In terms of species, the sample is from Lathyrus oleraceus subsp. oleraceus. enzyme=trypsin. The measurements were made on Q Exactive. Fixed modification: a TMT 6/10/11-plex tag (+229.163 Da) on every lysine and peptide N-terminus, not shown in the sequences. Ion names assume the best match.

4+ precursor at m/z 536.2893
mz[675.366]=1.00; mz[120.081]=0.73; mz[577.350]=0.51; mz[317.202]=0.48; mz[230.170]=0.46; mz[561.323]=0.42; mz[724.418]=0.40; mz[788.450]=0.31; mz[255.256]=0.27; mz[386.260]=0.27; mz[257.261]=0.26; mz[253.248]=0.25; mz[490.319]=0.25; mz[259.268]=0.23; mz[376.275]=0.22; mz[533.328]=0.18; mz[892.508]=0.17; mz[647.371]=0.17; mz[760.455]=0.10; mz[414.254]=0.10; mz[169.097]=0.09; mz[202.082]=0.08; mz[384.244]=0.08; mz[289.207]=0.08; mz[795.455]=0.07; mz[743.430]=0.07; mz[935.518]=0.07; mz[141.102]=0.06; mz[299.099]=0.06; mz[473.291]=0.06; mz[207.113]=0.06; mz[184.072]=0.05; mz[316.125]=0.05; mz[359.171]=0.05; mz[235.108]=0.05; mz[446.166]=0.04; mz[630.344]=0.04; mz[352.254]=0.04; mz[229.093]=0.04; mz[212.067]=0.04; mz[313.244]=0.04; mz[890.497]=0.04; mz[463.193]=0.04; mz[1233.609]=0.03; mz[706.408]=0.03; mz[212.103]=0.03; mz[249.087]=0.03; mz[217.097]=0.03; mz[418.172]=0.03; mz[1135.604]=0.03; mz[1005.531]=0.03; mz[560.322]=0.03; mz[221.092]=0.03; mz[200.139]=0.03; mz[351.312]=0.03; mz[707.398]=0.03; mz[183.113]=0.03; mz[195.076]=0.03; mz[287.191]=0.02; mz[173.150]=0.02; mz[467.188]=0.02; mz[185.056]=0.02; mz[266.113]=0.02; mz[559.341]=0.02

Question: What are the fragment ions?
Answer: y1 +K = 376.28, y2 +N = 490.32, y3 +S = 577.35, y4 +F = 724.42, y5 +A = 795.46, y6 +P = 892.51, b1 +S = 317.20, b2 +P = 414.25, b3 +F = 561.32, b4 +N = 675.37, b5 +I = 788.45, b6 +F = 935.52, y2-NH3 = 473.29, y3-H2O = 559.34, y3-NH3 = 560.32, y4-H2O = 706.41, y4-NH3 = 707.40, b7-NH3 = 1005.53, b9-NH3 = 1233.61, a1 = 289.21, a2 = 386.26, a3 = 533.33, a4 = 647.37, a5 = 760.46, int. PA-CO = 141.10, int. PA = 169.10, int. SN-H2O = 184.07, int. SN = 202.08, int. FS-CO = 207.11, int. NP = 212.10, int. FS-H2O = 217.10, int. NN = 229.09, int. FS = 235.11, int. SNN = 316.13, int. PFN = 359.17, int. FSNN = 463.19, imm(F) = 120.08, cleaved tag = 230.17

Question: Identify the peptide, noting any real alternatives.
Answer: {"SPFNIFSNNPAFSNK": 0.99}

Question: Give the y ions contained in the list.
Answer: y1, y2, y3, y4, y5 and y6.

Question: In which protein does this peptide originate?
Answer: p54 protein (p54, O49927, Pisum sativum), residues 289 to 303.